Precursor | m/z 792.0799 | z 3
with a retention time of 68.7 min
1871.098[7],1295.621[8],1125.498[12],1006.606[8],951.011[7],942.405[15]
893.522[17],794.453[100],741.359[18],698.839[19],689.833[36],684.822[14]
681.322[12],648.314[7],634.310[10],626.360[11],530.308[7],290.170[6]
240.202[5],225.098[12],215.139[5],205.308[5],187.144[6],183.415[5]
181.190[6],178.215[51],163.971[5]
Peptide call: SHC(+57.02)TVK(+114.04)DPESLLVPAPLSGPR
Conf.: fairly high
Modified residues: carbamidomethylation on C3 and a diglycine remnant of ubiquitin on K6
Formula: C102H168N30O33S
Theoretical neutral mass: 2373.2111 Da
Matched intensity: 47%
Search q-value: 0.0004
Protein: Nonsense-mediated mRNA decay factor SMG8 (SMG8, Q8ND04)
Protein positions: 357-377
Organism: Homo sapiens
Precursor neutral mass: 2373.218 Da
Residues whose order the peaks leave open: S1-H2, C3-D7, P8-L11, P14-A15, P16-R21
Explained peaks: {"b2": 225.098, "y6": 626.360, "b11²⁺": 684.822, "b12²⁺": 741.359, "y8": 794.453, "y9": 893.522, "b7": 942.405, "y10": 1006.606}

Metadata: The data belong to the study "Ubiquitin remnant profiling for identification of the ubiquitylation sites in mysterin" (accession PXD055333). Sample source (organism): Homo sapiens. The sample: strain: HEK293T; material: cells; genotype: mysterin RING finger mutant (H4014N) overexpression; extract: K-ε-GG ubiquitin remnant peptide enrichment. enzyme=trypsin. Instrument: Orbitrap Fusion Lumos (fragmentation by HCD).